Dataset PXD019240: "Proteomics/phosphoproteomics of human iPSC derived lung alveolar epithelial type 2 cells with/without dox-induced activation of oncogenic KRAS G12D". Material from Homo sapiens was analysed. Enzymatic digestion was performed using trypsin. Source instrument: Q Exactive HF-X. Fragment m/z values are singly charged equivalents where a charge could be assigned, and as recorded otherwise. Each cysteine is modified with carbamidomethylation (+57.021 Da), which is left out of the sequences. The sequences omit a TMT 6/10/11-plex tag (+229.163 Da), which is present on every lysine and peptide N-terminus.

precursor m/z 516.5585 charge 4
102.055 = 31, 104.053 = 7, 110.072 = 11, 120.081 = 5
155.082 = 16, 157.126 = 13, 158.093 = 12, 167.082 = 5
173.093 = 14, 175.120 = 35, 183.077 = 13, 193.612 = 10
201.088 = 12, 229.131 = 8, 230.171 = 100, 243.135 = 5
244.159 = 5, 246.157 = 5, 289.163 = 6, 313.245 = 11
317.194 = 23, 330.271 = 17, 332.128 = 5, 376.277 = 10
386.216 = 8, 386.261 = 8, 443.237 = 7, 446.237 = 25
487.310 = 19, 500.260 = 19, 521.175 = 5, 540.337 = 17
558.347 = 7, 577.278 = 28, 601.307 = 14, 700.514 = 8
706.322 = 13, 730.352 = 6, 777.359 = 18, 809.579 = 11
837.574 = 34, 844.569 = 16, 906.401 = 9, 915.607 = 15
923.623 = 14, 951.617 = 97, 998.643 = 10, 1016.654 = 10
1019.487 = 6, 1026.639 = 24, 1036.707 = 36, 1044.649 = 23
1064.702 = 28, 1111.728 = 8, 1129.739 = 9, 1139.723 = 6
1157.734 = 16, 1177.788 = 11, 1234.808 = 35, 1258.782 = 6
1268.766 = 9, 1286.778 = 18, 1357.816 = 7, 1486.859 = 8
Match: KLHNILGVETGGPGGR
Est. probability: 0.99
Modified residues: only the fixed ones
Formula: C85[13C]8H157N25[15N]2O25
Error: -0.2 ppm
Explained intensity: 51%
Protein match: Dual specificity tyrosine-phosphorylation-regulated kinase 1A (DYRK1A, Q13627)
Species: Homo sapiens
Neutral mass: 2062.205 Da
Order taken from the database: K1-L2
Fragment ions:
102.055 = 31 [immonium E], 104.053 = 7 [n/a], 110.072 = 11 [immonium H], 120.081 = 5 [n/a]
155.082 = 16 [n/a], 157.126 = 13 [n/a], 158.093 = 12 [y1-NH3], 167.082 = 5 [n/a]
173.093 = 14 [n/a], 175.120 = 35 [y1], 183.077 = 13 [n/a], 193.612 = 10 [y4^2]
201.088 = 12 [n/a], 229.131 = 8 [n/a], 230.171 = 100 [intact tag], 243.135 = 5 [n/a]
244.159 = 5 [n/a], 246.157 = 5 [n/a], 289.163 = 6 [y3], 313.245 = 11 [n/a]
317.194 = 23 [n/a], 330.271 = 17 [n/a], 332.128 = 5 [n/a], 376.277 = 10 [n/a]
386.216 = 8 [y4], 386.261 = 8 [n/a], 443.237 = 7 [y5], 446.237 = 25 [n/a]
487.310 = 19 [n/a], 500.260 = 19 [y6], 521.175 = 5 [n/a], 540.337 = 17 [n/a]
558.347 = 7 [n/a], 577.278 = 28 [n/a], 601.307 = 14 [y7], 700.514 = 8 [b2]
706.322 = 13 [n/a], 730.352 = 6 [y8], 777.359 = 18 [n/a], 809.579 = 11 [a3]
837.574 = 34 [b3], 844.569 = 16 [n/a], 906.401 = 9 [n/a], 915.607 = 15 [n/a]
923.623 = 14 [a4], 951.617 = 97 [b4], 998.643 = 10 [n/a], 1016.654 = 10 [n/a]
1019.487 = 6 [n/a], 1026.639 = 24 [n/a], 1036.707 = 36 [a5], 1044.649 = 23 [n/a]
1064.702 = 28 [b5], 1111.728 = 8 [n/a], 1129.739 = 9 [n/a], 1139.723 = 6 [n/a]
1157.734 = 16 [n/a], 1177.788 = 11 [b6], 1234.808 = 35 [b7], 1258.782 = 6 [n/a]
1268.766 = 9 [n/a], 1286.778 = 18 [n/a], 1357.816 = 7 [n/a], 1486.859 = 8 [n/a]